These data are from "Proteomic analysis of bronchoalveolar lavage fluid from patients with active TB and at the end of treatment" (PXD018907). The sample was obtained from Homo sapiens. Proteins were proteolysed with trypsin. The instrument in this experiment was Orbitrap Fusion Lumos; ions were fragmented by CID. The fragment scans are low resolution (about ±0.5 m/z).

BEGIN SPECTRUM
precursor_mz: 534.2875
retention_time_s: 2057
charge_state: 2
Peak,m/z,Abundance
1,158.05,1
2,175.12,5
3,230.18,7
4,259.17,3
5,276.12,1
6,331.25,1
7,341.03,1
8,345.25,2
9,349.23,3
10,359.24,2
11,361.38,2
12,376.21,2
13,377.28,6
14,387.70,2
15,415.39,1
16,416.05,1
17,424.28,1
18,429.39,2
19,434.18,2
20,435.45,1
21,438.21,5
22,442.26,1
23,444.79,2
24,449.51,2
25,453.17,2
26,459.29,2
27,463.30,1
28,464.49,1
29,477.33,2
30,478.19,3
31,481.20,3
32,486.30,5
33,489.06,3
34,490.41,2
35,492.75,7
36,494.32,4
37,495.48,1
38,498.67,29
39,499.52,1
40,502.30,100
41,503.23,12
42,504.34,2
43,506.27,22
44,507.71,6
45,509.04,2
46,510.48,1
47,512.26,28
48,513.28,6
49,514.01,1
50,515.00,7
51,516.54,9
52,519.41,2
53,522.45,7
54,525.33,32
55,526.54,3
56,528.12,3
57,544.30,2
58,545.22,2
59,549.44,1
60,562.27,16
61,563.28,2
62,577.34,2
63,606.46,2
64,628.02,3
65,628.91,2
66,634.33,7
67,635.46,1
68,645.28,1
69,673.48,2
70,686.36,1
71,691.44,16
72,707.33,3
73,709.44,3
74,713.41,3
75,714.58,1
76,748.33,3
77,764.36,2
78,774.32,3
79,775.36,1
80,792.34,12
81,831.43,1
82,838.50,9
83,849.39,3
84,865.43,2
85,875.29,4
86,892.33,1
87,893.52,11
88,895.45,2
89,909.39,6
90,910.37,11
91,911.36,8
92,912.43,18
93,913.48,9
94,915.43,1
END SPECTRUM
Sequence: (tmt)-FEQGTTR (98%)
PTMs: a TMT 6/10/11-plex tag on the N-terminus; Precursor mass error: -0.5 ppm; Protein match: Ceruloplasmin (CP, P00450); Protein's organism: Homo sapiens; Precursor neutral mass: 1066.560 Da
Peaks accounted for:
y1 175.12
y2-NH3 259.17
a1 349.23
y3-H2O 359.24
y4 434.18
b2 506.27
precursor-H2O++ 525.33
y5 562.27
y5 M+1 563.28
b3 634.33
b3 M+1 635.46
b4 or y6 691.44
b5 792.34
b6 893.52